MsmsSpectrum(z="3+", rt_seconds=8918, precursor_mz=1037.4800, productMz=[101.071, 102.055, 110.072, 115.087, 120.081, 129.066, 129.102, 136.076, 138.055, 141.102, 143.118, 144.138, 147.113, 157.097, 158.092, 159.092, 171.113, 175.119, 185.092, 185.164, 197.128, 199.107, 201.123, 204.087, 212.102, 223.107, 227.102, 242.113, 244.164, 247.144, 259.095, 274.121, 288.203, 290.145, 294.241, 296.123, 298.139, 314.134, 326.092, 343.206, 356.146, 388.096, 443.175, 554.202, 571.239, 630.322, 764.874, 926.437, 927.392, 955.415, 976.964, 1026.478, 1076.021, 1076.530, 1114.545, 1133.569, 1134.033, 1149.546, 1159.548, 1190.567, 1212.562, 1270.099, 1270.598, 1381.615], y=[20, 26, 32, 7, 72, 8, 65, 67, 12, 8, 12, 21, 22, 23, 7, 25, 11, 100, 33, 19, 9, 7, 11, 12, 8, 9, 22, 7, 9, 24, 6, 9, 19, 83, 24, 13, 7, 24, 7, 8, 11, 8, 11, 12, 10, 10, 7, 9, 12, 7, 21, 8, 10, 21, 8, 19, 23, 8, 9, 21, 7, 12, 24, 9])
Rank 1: SPEEQC[Carbamidomethyl]LDVVTHWIQEGEEGRPKDDR at M+1
Estimated confidence: probable
PTMs: carbamidomethylation on C6; Share of listed intensity explained: 45%; From protein: Urokinase plasminogen activator surface receptor (PLAUR, Q03405); Residues: 139-164; Species: Homo sapiens; Observed mass: 3109.418 Da (M+1 peak)
Peak annotations:
| m/z | ion |
|---|---|
| 175.119 | y1 |
| 290.145 | y2 |
| 185.092 | b2 |
| 110.072 | imm. H |
| 102.055 | imm. E |
| 159.092 | imm. W |
| 314.134 | b3 |
| 1270.598 | y21(2+)+i |
| 157.097 | a2 |
| 1076.530 | y18(2+)+i |
| 976.964 | y16(2+) |
| 101.071 | imm. Q |
| 296.123 | b3-H2O |
| 1270.099 | y21(2+) |
| 554.202 | b5-NH3 |
| 443.175 | b4 |
| 356.146 | int(PEE) |
| 630.322 | y5 |
| 571.239 | b5 |
| 1076.021 | y18(2+) |
| 926.437 | y15(2+) |
| 764.874 | y13(2+) |
| 158.092 | y1-NH3 |

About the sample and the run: The sample comes from Homo sapiens. Experimental condition: material: peripheral blood mononuclear cells; treatment: inflammatory stimulation plus dexamethasone; extract: nuclear proteins; method: Q Exactive LC-MS/MS. The proteins were cleaved with trypsin. Precursor fragmentation: HCD.